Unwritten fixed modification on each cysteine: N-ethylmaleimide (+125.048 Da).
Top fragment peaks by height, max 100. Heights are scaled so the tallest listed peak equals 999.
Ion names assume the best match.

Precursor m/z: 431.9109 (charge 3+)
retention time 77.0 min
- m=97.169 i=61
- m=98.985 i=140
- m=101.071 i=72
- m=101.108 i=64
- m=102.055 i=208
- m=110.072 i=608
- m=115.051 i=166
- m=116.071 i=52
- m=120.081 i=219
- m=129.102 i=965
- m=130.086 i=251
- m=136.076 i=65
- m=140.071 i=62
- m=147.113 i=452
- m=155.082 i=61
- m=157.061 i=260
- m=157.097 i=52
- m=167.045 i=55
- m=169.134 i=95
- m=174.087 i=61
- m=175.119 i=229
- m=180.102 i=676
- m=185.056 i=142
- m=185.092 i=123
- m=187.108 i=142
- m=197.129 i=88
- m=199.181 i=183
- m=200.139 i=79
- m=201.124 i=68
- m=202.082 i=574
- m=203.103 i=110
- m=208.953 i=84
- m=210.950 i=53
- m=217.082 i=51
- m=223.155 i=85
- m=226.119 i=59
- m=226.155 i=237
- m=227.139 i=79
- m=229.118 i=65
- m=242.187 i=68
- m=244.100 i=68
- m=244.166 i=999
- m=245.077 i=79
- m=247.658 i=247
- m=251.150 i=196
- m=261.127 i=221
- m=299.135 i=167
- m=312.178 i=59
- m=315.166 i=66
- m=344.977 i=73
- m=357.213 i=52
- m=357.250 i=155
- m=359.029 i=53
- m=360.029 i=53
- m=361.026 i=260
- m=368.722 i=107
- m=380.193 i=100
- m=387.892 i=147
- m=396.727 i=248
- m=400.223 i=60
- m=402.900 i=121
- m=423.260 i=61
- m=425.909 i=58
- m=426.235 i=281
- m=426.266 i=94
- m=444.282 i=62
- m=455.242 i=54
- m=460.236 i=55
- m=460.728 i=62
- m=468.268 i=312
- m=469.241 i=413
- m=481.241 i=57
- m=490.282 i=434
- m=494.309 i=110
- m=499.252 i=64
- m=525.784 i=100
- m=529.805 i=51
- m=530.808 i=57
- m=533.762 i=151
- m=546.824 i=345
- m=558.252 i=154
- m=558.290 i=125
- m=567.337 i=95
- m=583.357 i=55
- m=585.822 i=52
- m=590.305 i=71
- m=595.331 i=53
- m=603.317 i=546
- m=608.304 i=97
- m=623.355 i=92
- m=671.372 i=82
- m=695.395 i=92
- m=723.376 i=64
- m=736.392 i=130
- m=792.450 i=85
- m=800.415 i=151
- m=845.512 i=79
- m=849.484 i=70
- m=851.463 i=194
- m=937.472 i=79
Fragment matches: 244.166 [y2], 129.102 [y1-H2O], 110.072 [imm. H], 202.082 [b2], 147.113 [y1], 490.282 [y8(2+)], 469.241 [b8(2+)], 546.824 [y9(2+)], 426.235 [y7(2+)], 130.086 [y1-NH3], 247.658 [y4(2+)], 226.155 [y2-H2O], 102.055 [imm. E], 251.150 [internal HI], 851.463 [y7], 357.250 [y3], 800.415 [b7], 185.056 [b2-NH3], 558.290 [b5], 402.900 [y10(3+)], 494.309 [y4], 368.722 [y6(2+)], 380.193 [internal IEH], 525.784 [b9(2+)], 623.355 [y5], 223.155 [internal HI-CO], 671.372 [b6], 227.139 [y2-NH3], 937.472 [b8], 201.124 [internal DI-CO], 242.187 [internal LK], 315.166 [b3], 229.118 [internal DI], 101.108 [imm. K], 460.728 [b8-NH3(2+)], 174.087 [a2], 312.178 [y5(2+)], 425.909 [precursor-H2O(3+)], 460.236 [b8-H2O(2+)], 595.331 [y10-NH3(2+)], 357.213 [internal LKD]
Peptide call: SNLKDIEHIPK
Reliability: 99%
Mods: none
Molecular formula: C57H96N16O18
Precursor error: +1.6 ppm
Bonds covered: 10 of 10
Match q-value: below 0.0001

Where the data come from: Source organism: Drosophila melanogaster. Conditions of this sample: strain: S2R+; material: cells; genotype: control knockdown (lacZ dsRNA). Digestion protease: trypsin. For these measurements the instrument was Q Exactive Plus and fragmentation was done by HCD.